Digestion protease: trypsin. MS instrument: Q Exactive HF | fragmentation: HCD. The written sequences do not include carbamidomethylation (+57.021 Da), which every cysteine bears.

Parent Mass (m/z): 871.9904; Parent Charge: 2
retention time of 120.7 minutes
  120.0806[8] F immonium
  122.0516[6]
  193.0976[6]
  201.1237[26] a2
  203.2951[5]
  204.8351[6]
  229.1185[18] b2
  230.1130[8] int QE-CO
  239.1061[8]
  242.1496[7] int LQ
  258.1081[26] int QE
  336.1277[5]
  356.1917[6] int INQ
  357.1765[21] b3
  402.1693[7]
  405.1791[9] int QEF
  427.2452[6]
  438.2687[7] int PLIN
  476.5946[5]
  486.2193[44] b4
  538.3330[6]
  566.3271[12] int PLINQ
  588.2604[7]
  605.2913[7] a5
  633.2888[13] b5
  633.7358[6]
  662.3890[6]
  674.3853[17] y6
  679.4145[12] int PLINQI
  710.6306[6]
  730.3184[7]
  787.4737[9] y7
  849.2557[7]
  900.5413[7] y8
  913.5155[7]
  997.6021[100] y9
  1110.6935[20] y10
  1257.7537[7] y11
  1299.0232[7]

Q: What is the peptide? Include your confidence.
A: DLQEFIPLINQITAK 99%

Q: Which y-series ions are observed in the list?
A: y6, y7, y8, y9, y10 and y11.

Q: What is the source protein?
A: Exportin-T (XPOT, O43592), residues 738 to 752.